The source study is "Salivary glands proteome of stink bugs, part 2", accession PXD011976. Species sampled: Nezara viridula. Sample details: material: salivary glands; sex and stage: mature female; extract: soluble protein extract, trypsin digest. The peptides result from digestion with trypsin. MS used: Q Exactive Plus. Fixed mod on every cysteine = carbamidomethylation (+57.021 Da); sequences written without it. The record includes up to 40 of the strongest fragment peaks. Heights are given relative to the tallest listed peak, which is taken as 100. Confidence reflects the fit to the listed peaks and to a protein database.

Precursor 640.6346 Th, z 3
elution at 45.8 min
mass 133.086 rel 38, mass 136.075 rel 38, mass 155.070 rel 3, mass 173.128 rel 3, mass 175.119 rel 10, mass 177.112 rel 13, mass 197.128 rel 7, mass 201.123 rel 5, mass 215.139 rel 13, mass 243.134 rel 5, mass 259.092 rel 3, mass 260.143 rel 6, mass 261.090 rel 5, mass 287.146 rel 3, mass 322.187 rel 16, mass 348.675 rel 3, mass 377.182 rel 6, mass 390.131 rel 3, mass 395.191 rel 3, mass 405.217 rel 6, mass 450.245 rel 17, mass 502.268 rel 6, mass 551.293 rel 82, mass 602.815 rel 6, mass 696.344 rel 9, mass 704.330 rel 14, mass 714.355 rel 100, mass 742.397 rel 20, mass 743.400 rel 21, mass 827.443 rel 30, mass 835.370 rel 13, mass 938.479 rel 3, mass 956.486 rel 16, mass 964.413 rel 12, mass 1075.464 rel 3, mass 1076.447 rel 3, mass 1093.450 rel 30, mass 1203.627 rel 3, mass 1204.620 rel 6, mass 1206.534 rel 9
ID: MKLESDMEELYTQFR, 99%
PTMs: none
Elemental formula: C83H130N20O28S2
Monoisotopic mass: 1918.8805 Da
Error: +0.8 ppm
Matched intensity: 77%
Cleavages seen: 11 of 14
Protein match: GB1/RHD3-type G domain-containing protein (NEZAVI_LOCUS4871, A0A9P0H4D0)
Protein positions: 424-438
Protein's organism: Nezara viridula
Explained peaks: y1 (175.119), y2 (322.187), y3 (450.245), y4 (551.293), y5 (714.355), y6 (827.443), y7 (956.486), b2 (260.143), b4 (502.268), b6 (704.330), b7 (835.370), b8 (964.413), b9 (1093.450), b10 (1206.534), y5-H2O (696.344), y5-H2O^2 (348.675), y6-H2O^2 (405.217), y7-H2O (938.479), int. LE-CO (215.139), int. LE (243.134), int. EE (259.092), int. ME (261.090), int. TQF (377.182), int. MEE (390.131), Imm-Y (136.075)